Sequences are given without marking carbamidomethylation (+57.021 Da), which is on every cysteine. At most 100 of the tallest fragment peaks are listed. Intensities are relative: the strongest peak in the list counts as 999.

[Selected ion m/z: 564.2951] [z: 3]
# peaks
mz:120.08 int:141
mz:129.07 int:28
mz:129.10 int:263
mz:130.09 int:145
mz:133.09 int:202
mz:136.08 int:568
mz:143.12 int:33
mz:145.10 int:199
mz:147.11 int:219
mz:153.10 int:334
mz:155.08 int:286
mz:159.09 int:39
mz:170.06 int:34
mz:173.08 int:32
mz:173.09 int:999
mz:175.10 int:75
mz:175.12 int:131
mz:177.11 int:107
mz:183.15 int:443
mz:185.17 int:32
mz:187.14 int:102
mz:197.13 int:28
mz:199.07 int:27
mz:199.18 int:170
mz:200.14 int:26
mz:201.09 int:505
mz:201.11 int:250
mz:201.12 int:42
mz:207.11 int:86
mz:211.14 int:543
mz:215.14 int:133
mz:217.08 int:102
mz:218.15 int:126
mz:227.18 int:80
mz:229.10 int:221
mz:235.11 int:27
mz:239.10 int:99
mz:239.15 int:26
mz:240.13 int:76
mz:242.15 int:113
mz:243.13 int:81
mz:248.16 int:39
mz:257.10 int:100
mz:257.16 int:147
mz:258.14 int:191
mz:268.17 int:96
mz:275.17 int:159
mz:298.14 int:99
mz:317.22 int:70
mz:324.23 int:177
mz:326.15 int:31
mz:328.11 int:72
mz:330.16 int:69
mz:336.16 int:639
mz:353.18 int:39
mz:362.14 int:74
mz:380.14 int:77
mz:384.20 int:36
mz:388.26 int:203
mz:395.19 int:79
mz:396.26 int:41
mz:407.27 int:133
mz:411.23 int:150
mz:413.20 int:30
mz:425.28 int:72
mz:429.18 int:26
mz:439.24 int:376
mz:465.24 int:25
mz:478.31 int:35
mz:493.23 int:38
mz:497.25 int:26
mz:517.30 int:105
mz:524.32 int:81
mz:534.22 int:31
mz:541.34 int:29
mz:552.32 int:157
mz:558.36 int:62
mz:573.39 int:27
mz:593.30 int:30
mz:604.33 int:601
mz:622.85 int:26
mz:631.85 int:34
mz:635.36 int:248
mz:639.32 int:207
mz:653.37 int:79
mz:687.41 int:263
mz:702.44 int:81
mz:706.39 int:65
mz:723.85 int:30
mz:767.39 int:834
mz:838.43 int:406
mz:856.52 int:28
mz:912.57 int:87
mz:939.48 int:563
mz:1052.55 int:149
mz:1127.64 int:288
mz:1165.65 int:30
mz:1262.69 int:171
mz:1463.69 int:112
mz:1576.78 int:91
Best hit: AEPMPLITAYSEIQK - confident, 99%
PTMs: none; Formula: C76H123N17O24S; Monoisotopic mass: 1689.8648 Da; Explained intensity: 70%; Bond coverage: 13 of 14; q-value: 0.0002; Protein: DJ-1/PfpI domain-containing protein (SMACR_00892, A0A8S8ZPG9); Taxon: Sordaria macrospora; Measured neutral mass: 1689.863 Da
Ions assigned:
173.09 → a_2
767.39 → y_6
336.16 → int. TAY
604.33 → y_5
136.08 → imm(Y)
939.48 → y_8
211.14 → int. PL
201.09 → b_2
183.15 → int. PL-CO
838.43 → y_7
439.24 → int. PMPL
129.10 → y_1-H2O
201.11 → int. PM-CO
229.10 → int. PM
147.11 → y_1
639.32 → b_6
388.26 → y_3
258.14 → y_2-NH3
324.23 → int. PLI
1262.69 → y_11
199.18 → int. LI-CO
275.17 → y_2
552.32 → int. PMPLI
1052.55 → y_9
257.16 → y_2-H2O
130.09 → y_1-NH3
215.14 → int. IT
242.15 → int. IQ
517.30 → y_4
187.14 → int. IT-CO
217.08 → int. SE
298.14 → b_3
207.11 → int. AY-CO
243.13 → int. EI
227.18 → int. LI
653.37 → int. PMPLIT
380.14 → int. YSE
362.14 → int. YSE-H2O
425.28 → int. PLIT
330.16 → int. SEI
493.23 → int. YSEI
384.20 → y_6²⁺
631.85 → y_11²⁺
326.15 → int. PMP
1165.65 → y_10
197.13 → int. IT-H2O
235.11 → int. AY
199.07 → int. SE-H2O
622.85 → y_11-H2O²⁺
429.18 → b_4

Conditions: Biological source: Sordaria macrospora. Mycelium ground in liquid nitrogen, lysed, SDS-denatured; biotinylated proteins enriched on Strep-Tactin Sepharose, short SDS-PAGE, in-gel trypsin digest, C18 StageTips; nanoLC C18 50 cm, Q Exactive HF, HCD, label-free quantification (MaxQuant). The sample: material: mycelium; medium: Sordaria Westergaard's medium with 50 nM biotin and 40 mg/L arginine; time: 4 days growth; treatment: biotin boost 10 µM, 30 min; extract: biotin affinity purification (Strep-Tactin). Proteins were proteolysed with trypsin. Analysis was carried out on Q Exactive HF. Peaks come from MaxQuant's processed lists, in which most multiply charged fragments are given as 1+.